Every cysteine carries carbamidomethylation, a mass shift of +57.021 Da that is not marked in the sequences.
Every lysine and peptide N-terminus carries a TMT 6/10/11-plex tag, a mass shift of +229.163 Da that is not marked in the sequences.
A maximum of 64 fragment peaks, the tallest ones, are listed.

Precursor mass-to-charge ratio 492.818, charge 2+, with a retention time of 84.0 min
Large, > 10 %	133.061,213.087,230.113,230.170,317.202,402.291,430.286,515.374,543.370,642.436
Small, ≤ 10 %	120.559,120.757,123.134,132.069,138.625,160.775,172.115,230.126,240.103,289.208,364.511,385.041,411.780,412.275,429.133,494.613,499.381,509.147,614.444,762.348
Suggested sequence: SLLVIPN
ID confidence: 0.99
Chemical formula: C43[13C]4H82N9[15N]O12 | Monoisotopic mass: 983.6218 Da | Cleavages seen: 6 of 6 | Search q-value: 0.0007 | Neutral mass: 983.621 Da | Cleavage: one end was not made by the enzyme | Residues whose order the peaks leave open: none
Peak annotations:
* 133.061 = y1
* 230.113 = y2
* 317.202 = b1
* 430.286 = b2
* 543.370 = b3
* 642.436 = b4
* 213.087 = y2-17
* 412.275 = b2-18
* 289.208 = a1
* 402.291 = a2
* 515.374 = a3
* 614.444 = a4
* 230.170 = whole tag

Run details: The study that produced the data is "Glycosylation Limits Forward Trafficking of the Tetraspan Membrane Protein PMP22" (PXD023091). The origin of the sample is Homo sapiens. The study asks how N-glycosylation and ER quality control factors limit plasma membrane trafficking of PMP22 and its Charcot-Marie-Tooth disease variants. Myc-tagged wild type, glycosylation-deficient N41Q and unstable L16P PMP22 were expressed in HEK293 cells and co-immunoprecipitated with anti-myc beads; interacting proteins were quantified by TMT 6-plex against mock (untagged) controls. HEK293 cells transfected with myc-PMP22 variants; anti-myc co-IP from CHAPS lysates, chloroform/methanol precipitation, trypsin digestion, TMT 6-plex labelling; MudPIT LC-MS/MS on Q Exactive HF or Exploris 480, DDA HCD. Recorded for this sample: strain: HEK293; material: cell lysate; treatment: anti-myc co-immunoprecipitation (PMP22 bait); extract: anti-myc immunoprecipitate; method: TMT 6-plex, MudPIT LC-MS/MS. Digestion protease: trypsin. Method used for fragmentation: HCD.